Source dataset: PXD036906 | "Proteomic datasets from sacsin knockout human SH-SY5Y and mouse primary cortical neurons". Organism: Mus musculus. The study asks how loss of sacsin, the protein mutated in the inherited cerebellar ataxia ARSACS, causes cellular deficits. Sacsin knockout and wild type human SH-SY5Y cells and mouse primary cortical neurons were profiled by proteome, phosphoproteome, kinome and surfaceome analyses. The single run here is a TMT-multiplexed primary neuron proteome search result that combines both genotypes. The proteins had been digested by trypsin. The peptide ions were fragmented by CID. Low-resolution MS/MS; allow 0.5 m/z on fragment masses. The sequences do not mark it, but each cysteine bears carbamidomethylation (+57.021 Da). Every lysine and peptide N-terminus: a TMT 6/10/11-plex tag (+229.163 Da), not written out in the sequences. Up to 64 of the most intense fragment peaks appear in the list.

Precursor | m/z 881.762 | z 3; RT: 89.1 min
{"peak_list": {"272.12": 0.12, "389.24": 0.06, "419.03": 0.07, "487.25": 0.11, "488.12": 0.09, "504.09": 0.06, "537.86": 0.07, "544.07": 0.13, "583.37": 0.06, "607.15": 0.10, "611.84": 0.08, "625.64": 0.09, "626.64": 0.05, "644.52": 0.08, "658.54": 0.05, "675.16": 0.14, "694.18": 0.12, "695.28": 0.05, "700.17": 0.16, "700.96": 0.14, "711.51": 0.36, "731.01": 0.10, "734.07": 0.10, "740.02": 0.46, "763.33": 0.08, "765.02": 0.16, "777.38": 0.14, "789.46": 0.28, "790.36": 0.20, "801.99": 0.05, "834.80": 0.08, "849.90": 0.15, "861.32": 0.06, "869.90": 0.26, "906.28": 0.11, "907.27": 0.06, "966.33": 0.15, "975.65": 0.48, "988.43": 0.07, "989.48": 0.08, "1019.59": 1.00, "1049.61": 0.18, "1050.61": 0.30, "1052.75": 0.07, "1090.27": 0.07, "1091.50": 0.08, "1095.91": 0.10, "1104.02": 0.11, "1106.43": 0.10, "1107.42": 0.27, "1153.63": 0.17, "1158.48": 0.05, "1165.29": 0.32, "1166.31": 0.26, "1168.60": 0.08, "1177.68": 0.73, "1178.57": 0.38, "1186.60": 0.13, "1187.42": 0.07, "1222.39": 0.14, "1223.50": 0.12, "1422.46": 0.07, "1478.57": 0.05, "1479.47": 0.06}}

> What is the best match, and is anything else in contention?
{"NSFQAECVGPFSDPLASSTFPR": "confident, 99%"}

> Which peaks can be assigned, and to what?
mz,ion
272.12,y2
419.03,y3
607.15,y5
694.18,y6
1090.27,y10
711.51,y13²⁺
1478.57,y14
740.02,y14²⁺
789.46,y15²⁺
869.90,y16²⁺
1107.42,y20²⁺
389.24,b5²⁺
906.28,b6
1165.29,b8
1222.39,b9
611.84,b9²⁺
734.07,b11²⁺
834.80,b13²⁺
1186.60,b20²⁺
861.32,y8-NH3
731.01,y14-H2O²⁺
966.33,b16-H2O²⁺
1104.02,b19-H2O²⁺
777.38,b5 or b12²⁺
975.65,b16²⁺ or y9
1177.68,y11 or b20-H2O²⁺
695.28,y6 M+1
907.27,b6 M+1
1166.31,b8 M+1
1223.50,b9 M+1
1479.47,y14 M+1

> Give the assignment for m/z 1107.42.
Ion y20²⁺ is the peak at m/z 1107.42: the last 20 residues (FQAECVGPFSDPLASSTFPR), charge 2+.

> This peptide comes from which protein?
Disks large-associated protein 1 (Dlgap1, Q9D415), residues 51 to 72.